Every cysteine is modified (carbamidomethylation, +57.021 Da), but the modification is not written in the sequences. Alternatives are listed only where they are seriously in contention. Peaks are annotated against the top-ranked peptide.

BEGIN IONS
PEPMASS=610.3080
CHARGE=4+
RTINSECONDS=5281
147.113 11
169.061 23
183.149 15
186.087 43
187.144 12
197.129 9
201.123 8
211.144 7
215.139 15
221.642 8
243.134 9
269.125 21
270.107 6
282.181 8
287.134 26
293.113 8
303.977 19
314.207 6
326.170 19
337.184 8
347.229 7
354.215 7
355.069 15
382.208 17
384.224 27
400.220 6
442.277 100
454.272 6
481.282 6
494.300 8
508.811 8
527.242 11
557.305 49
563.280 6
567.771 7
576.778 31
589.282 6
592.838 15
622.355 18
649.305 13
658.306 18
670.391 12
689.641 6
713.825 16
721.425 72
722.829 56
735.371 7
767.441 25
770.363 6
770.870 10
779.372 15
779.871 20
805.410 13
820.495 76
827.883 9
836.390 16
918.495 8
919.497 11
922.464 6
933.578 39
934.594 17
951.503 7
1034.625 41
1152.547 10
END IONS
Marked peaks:
442.277 → y4
221.642 → y4++
557.305 → y5
670.391 → y6
767.441 → y7
384.224 → y7++
527.242 → b9++
1152.547 → b10
576.778 → b10++
658.306 → b11++
722.829 → b12++
779.372 → b13++
836.390 → b14++
169.061 → b2-H2O
567.771 → b10-H2O++
649.305 → b11-H2O++
713.825 → b12-H2O++
770.363 → b13-H2O++
827.883 → b14-NH3++
326.170 → PLD internal
770.870 → b13-H2O++ M+1
779.871 → b13++ M+1
Best hit: EGALHREEMVYELNPLDPLGR - 90%
PTMs: none
Molecular formula: C106H168N30O34S
Theoretical neutral mass: 2437.2060 Da
Mass error: -1.3 ppm
Share of listed intensity explained: 43%
Measured neutral mass: 2437.203 Da
Order taken from the database: E1-M9, P18-R21
Probable second peptide in the scan: GQTLVVQFTVK/2 at m/z 610.36, with y1 147.113, b2 186.087, b3 287.134, y3 347.229, b4 400.220, y4 494.300, y5 622.355, y6 721.425, y7 820.495, y8 933.578, y9 1034.625

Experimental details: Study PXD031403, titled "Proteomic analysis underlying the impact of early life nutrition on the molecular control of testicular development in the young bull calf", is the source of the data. The sample is from Bos taurus. Experimental condition: material: testes parenchyma. Enzymatic digestion was performed using trypsin. For these measurements the instrument was Q Exactive and fragmentation was done by HCD.